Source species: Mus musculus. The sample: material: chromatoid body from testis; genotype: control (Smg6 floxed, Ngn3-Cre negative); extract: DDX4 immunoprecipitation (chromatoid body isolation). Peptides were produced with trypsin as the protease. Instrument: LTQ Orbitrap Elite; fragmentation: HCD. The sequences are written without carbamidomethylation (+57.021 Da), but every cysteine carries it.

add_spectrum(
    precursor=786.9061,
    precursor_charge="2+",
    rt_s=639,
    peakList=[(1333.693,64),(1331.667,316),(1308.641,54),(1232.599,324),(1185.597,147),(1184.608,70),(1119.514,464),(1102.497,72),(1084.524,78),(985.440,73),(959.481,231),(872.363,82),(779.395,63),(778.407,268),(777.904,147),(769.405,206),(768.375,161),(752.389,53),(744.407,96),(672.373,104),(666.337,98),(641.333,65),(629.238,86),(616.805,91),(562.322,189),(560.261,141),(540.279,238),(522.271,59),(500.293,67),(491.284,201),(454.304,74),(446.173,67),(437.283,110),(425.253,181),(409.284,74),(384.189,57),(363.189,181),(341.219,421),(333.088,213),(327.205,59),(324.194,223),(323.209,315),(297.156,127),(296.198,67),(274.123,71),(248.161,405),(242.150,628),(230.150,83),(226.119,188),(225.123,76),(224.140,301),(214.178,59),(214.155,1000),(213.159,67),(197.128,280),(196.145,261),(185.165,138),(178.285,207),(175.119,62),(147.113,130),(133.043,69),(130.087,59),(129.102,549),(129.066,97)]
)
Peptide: QIVICGDPQAKDTK, 0.99
Calculated monoisotopic mass: 1571.7977 Da | Matched intensity: 77% | Cleavages seen: 9 of 13 | Protein: Spermatogenesis-associated protein 20 (Spata20, Q80YT5) | Organism: Mus musculus | Order not fixed by the main ion series: Q1-I2, G6-Q9
Explained peaks:
mz,ion
214.155,a2
242.150,b2
129.102,y1-H2O
1119.514,y10
341.219,b3
248.161,y2
1232.599,y11
1331.667,y12
323.209,b3-H2O
224.140,b2-H2O
778.407,p-H2O++ M+1
540.279,internal-PQAKD
959.481,y9
324.194,b3-NH3
333.088,internal-CGD
491.284,y4
562.322,y5
226.119,internal-PQ
425.253,internal-PQAK
363.189,y3
768.375,b7-H2O
777.904,p-H2O++
560.261,y10++
185.165,internal-IV-CO
147.113,y1
297.156,internal-PQA
672.373,y6-H2O
666.337,y12++
616.805,y11++
230.150,y2-H2O
225.123,b2-NH3
454.304,b4
1102.497,y10-NH3
274.123,internal-IC
133.043,immonium C(cam)
213.159,internal-IV
446.173,internal-ICGD
130.087,y1-NH3